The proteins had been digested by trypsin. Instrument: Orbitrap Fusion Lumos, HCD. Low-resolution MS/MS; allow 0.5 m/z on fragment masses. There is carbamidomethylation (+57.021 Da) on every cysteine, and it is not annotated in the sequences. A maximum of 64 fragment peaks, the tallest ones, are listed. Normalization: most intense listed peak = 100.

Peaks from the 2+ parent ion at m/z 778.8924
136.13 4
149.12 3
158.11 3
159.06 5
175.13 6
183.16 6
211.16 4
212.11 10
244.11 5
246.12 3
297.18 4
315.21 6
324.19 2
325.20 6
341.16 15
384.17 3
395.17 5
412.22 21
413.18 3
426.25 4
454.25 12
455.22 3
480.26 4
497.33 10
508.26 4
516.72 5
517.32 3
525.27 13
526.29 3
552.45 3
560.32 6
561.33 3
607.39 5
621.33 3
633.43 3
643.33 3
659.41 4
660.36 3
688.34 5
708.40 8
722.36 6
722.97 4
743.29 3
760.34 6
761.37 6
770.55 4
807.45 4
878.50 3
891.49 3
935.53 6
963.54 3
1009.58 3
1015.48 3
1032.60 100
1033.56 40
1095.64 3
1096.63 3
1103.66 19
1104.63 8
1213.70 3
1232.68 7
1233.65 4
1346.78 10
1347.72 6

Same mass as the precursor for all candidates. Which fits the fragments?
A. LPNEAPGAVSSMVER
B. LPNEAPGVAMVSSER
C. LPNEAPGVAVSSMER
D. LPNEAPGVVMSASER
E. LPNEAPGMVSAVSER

A fits best. Matched fragment ions of the b and y series: 17 for A, 15 for B, 15 for C, 15 for D and 15 for E.

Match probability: 0.99
Peak identities: 175.13: y1; 621.33: y5; 708.40: y6; 807.45: y7; 878.50: y8; 935.53: y9; 1032.60: y10; 1103.66: y11; 552.45: y11++; 1232.68: y12; 1346.78: y13; 211.16: b2; 325.20: b3; 454.25: b4; 525.27: b5; 158.11: y1-NH3; 517.32: y4-NH3; 1015.48: y10-NH3; 508.26: b5-NH3; 183.16: a2; 297.18: a3; 426.25: a4; 497.33: a5; 455.22: b4 isotope; 526.29: b5 isotope; 1033.56: y10 isotope; 1104.63: y11 isotope; 1233.65: y12 isotope; 1347.72: y13 isotope